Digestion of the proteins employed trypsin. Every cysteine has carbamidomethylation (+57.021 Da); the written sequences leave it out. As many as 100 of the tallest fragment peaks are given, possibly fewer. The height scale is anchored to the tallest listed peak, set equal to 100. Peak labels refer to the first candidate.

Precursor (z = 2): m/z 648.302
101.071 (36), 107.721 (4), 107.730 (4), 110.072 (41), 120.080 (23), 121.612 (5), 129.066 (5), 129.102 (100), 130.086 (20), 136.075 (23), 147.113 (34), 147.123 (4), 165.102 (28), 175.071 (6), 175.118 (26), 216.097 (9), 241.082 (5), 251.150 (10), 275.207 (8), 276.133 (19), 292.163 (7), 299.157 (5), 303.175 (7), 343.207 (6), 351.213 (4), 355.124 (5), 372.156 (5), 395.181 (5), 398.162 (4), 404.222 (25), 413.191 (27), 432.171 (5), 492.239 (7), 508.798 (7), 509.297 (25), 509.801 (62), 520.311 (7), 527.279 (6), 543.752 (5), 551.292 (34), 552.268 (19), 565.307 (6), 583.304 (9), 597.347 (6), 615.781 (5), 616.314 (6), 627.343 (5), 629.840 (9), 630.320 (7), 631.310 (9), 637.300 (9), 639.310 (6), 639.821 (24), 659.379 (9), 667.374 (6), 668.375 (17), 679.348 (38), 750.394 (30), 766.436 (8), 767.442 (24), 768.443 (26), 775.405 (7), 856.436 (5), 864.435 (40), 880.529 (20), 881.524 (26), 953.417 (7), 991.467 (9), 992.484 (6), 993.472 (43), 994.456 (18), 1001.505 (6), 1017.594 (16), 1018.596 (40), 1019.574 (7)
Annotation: 101.07 imm Q | 120.08 imm F | 175.07 b2+ | 175.12 y1+ | 303.18 y3+ | 404.22 y4+ | 432.17 b4+ | 551.29 y5+ | 552.27 y10-H2O++ | 679.35 y6+ | 750.39 y7+ | 864.44 y8+ | 993.47 y9+
Interpretation: SSQENAQFTGAR
Certainty: 99%
Theoretical neutral mass: 1294.5902 Da | Bond coverage: 9 of 11 | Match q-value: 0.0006 | Observed mass: 1294.589 Da | Order not shown by the fragments: G10-A11